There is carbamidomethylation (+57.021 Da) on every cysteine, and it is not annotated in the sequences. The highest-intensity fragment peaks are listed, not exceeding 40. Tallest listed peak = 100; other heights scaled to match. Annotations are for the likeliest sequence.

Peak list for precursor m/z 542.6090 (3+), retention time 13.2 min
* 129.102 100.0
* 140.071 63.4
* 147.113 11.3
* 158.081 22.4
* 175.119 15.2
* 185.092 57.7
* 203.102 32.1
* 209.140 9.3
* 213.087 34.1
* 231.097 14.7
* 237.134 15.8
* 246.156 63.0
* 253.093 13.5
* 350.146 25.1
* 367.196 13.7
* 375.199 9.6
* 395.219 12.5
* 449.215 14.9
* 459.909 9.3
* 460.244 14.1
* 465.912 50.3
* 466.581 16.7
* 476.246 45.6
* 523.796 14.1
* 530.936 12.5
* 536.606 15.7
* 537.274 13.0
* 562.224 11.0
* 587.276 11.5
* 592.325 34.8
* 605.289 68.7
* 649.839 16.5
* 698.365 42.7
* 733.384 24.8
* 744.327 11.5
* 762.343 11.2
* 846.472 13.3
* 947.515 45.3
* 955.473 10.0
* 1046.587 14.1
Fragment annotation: y1 +R (175.119) | y2 +A (246.156) | y3 +E (375.199) | y4 +T (476.246) | y5 +E (605.289) | y6 +K (733.384) | y6²⁺ (367.196) | y7 +L (846.472) | y8 +T (947.515) | y9 +V (1046.587) | y9²⁺ (523.796) | y10²⁺ +H (592.325) | y11²⁺ +D (649.839) | y12²⁺ +P (698.365) | y12³⁺ (465.912) | b2 +ET (231.097) | y5-H2O (587.276) | b2-H2O (213.087) | b5-H2O (562.224) | b7-H2O (762.343) | a2 (203.102) | precursor-H2O³⁺ (536.606) | internal HV-CO (209.140) | internal HV (237.134) | internal DH (253.093) | internal PDH (350.146) | internal PDHV (449.215)
Matches:
* ETPDHVTLKETEAR (firm, 99%)
PTMs: none | Formula: C68H112N20O26 | Monoisotopic mass: 1624.8057 Da | Cleavages seen: 12 of 13 | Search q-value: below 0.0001 | From protein: Uridine phosphorylase (udp, B6ENM3) | Residues the ladder does not order: E1-T2

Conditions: The biological source of the sample is Aliivibrio salmonicida LFI1238. The sample was digested using trypsin. The instrument was Q Exactive, and the fragmentation method was HCD.